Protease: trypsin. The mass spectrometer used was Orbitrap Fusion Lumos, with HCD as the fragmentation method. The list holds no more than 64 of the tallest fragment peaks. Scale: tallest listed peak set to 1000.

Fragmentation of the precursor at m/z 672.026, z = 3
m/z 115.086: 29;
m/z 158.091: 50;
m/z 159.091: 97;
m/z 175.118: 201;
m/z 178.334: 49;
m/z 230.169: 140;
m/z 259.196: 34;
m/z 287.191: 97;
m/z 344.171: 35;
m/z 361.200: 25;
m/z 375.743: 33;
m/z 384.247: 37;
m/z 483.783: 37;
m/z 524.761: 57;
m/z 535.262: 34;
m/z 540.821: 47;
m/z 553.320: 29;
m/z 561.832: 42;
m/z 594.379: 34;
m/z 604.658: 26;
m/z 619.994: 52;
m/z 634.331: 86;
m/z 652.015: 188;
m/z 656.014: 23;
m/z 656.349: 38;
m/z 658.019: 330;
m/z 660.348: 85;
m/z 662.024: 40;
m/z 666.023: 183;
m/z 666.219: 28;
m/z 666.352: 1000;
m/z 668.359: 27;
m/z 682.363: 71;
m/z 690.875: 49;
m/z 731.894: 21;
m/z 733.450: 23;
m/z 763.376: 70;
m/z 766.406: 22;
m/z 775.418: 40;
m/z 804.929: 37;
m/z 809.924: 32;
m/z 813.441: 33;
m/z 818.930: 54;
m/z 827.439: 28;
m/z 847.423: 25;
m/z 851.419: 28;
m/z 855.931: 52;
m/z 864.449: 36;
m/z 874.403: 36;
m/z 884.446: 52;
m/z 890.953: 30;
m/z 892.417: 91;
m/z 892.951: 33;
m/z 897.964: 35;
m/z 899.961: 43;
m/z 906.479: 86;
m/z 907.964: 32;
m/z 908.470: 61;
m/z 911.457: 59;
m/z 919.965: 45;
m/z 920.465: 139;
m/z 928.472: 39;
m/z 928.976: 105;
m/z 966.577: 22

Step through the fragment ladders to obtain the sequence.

Precursor at m/z 672.026 and 3+, hence neutral mass 2013.056 Da.

Start at 19.018 (water plus a proton) and follow the y series from the C-terminus:
y1 175.118: +156.100 = R
y2 361.200: +186.082 = W
y4 535.262: +174.062 = tentatively S + S
y5 634.331: +99.069 = V
y6 763.376: +129.045 = E
y7 892.417: +129.041 = E
Interval from the last y ion to the full peptide (MH+): 1121.65 = an unassigned stretch

b-ion ladder, read starting at the N-terminus, from a single proton (1.007):
b1 287.191: +286.184 = G with the terminal +229.16
b2 384.247: +97.056 = P
b4 594.379: +210.132 = possibly L/I + P

b 594.379 plus y 892.417 differs from the neutral mass plus two protons by 528.27 = an unassigned stretch

Together the steps give (tmt)-GP[210.132][528.27]EEV[174.062]WR, with each open stretch written as its mass.

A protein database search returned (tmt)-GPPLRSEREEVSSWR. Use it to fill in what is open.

210.132 Da is PL, whose residues add up to 210.137.
528.27 Da is RSER, whose residues add up to 528.277.
174.062 Da is SS, whose residues add up to 174.064.
Whole peptide: calculated 2013.059 Da, measured 2013.056.

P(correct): 0.99
Explained peaks:
175.12,y1
361.20,y2
535.26,y4
634.33,y5
763.38,y6
892.42,y7
524.76,y8++
864.45,y14++
287.19,b1
384.25,b2
594.38,b4
375.74,b5++
483.78,b7++
561.83,b8++
690.88,b10++
827.44,b13++
920.47,b14++
158.09,y1-NH3
344.17,y2-NH3
874.40,y7-H2O
855.93,y14-NH3++
733.45,b5-NH3
553.32,b8-NH3++
682.36,b10-NH3++
731.89,b11-NH3++
775.42,b12-NH3++
818.93,b13-NH3++
259.20,a1
666.02,precursor-H2O+++
666.35,precursor-NH3+++
159.09,immonium W
230.17,intact tag